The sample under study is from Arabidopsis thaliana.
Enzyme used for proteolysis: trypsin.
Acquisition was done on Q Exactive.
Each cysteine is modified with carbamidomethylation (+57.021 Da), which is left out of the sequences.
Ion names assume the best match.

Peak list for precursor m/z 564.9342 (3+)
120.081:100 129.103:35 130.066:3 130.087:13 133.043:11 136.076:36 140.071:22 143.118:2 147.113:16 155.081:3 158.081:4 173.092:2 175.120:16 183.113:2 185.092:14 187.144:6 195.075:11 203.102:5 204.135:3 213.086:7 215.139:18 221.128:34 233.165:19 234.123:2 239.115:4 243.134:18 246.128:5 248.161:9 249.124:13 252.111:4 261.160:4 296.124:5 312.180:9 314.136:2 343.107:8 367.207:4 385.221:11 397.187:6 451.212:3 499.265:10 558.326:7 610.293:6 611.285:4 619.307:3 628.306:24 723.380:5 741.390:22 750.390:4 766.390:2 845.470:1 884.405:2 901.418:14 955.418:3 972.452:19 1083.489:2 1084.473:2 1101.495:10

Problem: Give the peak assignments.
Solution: y1 +K = 147.113, y2 +T = 248.161, y3 +H = 385.221, y4 +N = 499.265, y5 +E = 628.306, y6 +I = 741.390, y7 +C = 901.418, y7++ = 451.212, y8 +A = 972.452, y9 +E = 1101.495, y1-H2O = 129.103, y1-NH3 = 130.087, y3-H2O = 367.207, y5-H2O = 610.293, y5-NH3 = 611.285, y6-H2O = 723.380, y7-NH3 = 884.405, y8-NH3 = 955.418, y9-H2O = 1083.489, y9-NH3 = 1084.473, b2-H2O = 213.086, b3-H2O = 314.136, a2 = 203.102, internal LE-CO = 215.139, internal TF-CO = 221.128, internal FL-CO = 233.165, internal HT = 239.115, internal LE = 243.134, internal TF = 249.124, internal NH = 252.111, internal FL = 261.160, F immonium = 120.081, C(cam) immonium = 133.043

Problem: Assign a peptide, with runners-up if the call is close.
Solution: ETTFLEACIENHTK
Match confidence: very strong
Other possibilities: -

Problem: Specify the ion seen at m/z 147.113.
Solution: That's y1 at m/z 147.113, in other words the last residue (K), charge 1+.

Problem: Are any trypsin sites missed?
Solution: It has none.

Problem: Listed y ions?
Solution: y1, y2, y3, y4, y5, y6, y7, y8 and y9.

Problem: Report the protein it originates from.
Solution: Trafficking protein particle complex subunit 13 (AN1_LOCUS11328, A0A654F2Y3), residues 235 to 248 (shared; other genes: 3).